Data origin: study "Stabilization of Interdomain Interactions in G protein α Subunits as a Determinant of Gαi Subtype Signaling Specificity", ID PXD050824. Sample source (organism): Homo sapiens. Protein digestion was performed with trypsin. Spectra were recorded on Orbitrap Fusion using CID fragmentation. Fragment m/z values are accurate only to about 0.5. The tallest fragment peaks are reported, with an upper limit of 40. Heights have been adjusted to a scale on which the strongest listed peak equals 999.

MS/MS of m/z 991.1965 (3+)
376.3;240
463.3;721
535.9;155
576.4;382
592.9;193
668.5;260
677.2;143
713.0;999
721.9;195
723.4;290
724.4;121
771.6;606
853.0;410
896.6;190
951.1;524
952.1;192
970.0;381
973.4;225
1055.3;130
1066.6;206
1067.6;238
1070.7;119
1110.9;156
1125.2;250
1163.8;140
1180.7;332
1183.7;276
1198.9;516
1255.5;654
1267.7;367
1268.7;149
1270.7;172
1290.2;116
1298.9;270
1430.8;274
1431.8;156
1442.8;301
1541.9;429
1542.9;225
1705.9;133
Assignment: (+229.16)-IPLQMEELSTAVYSNDDLFISK(+229.16)
Est. probability: 99%
Competing matches: none
Modifications: a TMT 6/10/11-plex tag on the N-terminus and a TMT 6/10/11-plex tag on K22 | Theoretical neutral mass: 2970.5666 Da | Error: +0.4 ppm | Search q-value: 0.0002 | From protein: Reticulon-4 (RTN4, Q9NQC3) | Position in protein: 828-849 | Species: Homo sapiens | Order not shown by the fragments: I1-E7, T10-A11, D16-L18
Marked peaks:
- 376.3: y1
- 463.3: y2
- 535.9: b7(2+)
- 576.4: y3
- 713.0: b11-18(2+)
- 721.9: b11(2+)
- 723.4: y4
- 724.4: y4 isotope
- 771.6: b12(2+)
- 853.0: b13(2+)
- 896.6: b14(2+)
- 1066.6: y7
- 1070.7: b7
- 1125.2: b18(2+)
- 1180.7: y8
- 1183.7: b8
- 1198.9: b19(2+)
- 1255.5: b20(2+)
- 1267.7: y9
- 1268.7: y9 isotope
- 1270.7: b9
- 1298.9: b21(2+)
- 1430.8: y10
- 1431.8: y10 isotope
- 1442.8: b11
- 1541.9: b12
- 1542.9: b12 isotope